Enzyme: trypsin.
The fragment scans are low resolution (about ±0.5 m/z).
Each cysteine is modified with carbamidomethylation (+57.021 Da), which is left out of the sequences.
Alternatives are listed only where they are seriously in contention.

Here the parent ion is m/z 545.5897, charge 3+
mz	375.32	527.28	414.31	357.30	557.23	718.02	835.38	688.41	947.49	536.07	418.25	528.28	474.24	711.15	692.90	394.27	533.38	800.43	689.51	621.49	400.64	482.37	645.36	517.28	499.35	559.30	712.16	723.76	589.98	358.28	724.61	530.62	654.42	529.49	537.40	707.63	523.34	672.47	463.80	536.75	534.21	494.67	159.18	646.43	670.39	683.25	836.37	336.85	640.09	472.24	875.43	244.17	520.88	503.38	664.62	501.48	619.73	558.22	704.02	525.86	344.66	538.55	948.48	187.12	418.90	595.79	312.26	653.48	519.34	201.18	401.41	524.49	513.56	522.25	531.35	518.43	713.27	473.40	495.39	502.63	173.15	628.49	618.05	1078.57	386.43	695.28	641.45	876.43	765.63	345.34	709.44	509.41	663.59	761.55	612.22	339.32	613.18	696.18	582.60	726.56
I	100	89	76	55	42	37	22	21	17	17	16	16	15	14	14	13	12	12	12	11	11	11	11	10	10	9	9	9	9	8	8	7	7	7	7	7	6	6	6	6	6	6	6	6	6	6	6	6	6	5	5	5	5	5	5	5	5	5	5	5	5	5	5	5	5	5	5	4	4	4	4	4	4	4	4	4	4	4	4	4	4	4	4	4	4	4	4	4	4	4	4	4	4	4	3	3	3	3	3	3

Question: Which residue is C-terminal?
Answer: K = lysine.

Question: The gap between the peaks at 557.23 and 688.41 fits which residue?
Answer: Measured gap 131.18 versus residue mass 131.04: a match to methionine (M).

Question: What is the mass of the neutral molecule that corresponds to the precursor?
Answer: First m/z − 1.00728, then × 3: 1633.747 Da.

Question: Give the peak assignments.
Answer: 394.27 y3 +SCK, 557.23 y4 +Y, 688.41 y5 +M, 835.38 y6 +F, 418.25 y6++, 482.37 y7++ +Q, 718.02 y12++, 201.18 b2 +TV, 559.30 b6, 672.47 b7 +L, 800.43 b8 +Q, 400.64 b8++, 947.49 b9 +F, 474.24 b9++, 1078.57 b10 +M, 621.49 b11++ +Y, 173.15 a2, 244.17 a3, 558.22 y4 isotope, 689.51 y5 isotope, 836.37 y6 isotope, 948.48 b9 isotope

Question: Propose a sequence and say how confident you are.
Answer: TVAESALQFMYSCK
Assignment confidence: 99%
Also possible: none close